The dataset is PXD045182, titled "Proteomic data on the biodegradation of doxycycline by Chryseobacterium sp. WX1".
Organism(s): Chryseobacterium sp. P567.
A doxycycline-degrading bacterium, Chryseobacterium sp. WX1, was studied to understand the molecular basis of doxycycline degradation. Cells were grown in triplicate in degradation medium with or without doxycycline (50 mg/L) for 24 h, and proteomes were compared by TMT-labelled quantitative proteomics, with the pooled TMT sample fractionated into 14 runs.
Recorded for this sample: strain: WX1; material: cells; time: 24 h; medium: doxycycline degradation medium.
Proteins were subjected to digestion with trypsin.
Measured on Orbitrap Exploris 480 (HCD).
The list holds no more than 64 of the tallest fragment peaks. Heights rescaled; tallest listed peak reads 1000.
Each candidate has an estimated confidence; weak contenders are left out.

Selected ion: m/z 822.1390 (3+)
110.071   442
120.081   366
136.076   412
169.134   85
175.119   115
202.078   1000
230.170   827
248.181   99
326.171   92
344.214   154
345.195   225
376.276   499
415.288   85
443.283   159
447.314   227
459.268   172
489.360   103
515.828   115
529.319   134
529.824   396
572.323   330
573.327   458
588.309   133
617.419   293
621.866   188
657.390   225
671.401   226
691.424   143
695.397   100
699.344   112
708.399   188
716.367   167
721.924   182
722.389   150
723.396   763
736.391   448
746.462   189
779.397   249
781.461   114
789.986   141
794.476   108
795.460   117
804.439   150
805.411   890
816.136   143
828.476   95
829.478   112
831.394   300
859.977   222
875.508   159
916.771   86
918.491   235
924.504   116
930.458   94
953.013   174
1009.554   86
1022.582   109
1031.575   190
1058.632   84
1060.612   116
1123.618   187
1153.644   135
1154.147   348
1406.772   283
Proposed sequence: [TMT6plex]-DLGWK[TMT6plex]PSVTFEEGLAK[TMT6plex] (prob. 99%)
Modified residues: a TMT 6/10/11-plex tag on the N-terminus, a TMT 6/10/11-plex tag on K5 and a TMT 6/10/11-plex tag on K16
Error: -1.2 ppm
Share of listed intensity explained: 36%
Bonds covered: 11 of 15
Order taken from the database: L2-K5, P6-S7
What each peak is:
120.081	Imm-F
230.170	intact tag
345.195	b1
376.276	y1
447.314	y2
529.824	b5++
617.419	y4
621.866	b7++
671.401	b8++
721.924	b9++
746.462	y5
795.460	b10++
816.136	prec-H2O+++
859.977	b11++
875.508	y6
924.504	b12++
953.013	b13++
1009.554	b14++
1022.582	y7
1058.632	b5
1060.612	y15++
1123.618	y8
1406.772	y11